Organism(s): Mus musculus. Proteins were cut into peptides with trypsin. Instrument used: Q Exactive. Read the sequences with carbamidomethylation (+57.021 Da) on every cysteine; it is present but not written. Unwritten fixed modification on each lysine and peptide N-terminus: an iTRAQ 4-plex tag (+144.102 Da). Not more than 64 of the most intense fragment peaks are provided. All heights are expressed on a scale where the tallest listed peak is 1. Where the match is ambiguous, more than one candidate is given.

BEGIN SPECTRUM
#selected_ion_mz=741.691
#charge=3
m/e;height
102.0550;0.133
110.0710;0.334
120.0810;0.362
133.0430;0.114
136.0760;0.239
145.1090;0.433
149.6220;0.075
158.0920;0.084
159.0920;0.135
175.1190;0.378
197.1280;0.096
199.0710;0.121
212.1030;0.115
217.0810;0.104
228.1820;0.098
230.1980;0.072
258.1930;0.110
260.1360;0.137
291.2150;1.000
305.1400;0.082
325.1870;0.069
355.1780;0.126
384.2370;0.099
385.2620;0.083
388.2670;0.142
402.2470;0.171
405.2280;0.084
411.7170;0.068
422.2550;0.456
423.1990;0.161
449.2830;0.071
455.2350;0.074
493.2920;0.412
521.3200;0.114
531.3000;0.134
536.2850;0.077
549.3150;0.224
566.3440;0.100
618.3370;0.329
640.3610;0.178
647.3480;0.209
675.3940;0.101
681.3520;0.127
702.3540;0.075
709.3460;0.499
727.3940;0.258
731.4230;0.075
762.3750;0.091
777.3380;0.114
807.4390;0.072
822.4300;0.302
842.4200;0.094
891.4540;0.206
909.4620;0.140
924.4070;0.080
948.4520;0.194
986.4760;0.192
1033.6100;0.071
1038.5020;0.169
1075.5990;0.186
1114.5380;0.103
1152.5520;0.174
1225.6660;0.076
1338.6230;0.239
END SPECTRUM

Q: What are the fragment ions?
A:
ion	m/z
y1	291.2150
y2	422.2550
y3	493.2920
y4	640.3610
y5	727.3940
y6	842.4200
y8	986.4760
y10	1114.5380
b1	258.1930
b3	402.2470
b4	549.3150
b5	709.3460
b6	822.4300
b7	909.4620
b8	1038.5020
y2-NH3	405.2280
b3-H2O	384.2370
b4-H2O	531.3000
b7-H2O	891.4540
a1	230.1980
a4	521.3200
a5	681.3520
int(SE-H2O)	199.0710
int(SE)	217.0810
imm. E	102.0550
imm. F	120.0810
imm. C(cam)	133.0430
whole tag	145.1090

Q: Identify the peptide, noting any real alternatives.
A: LGSFCLSEAGAGSDSFAMK
Estimated probability: 99%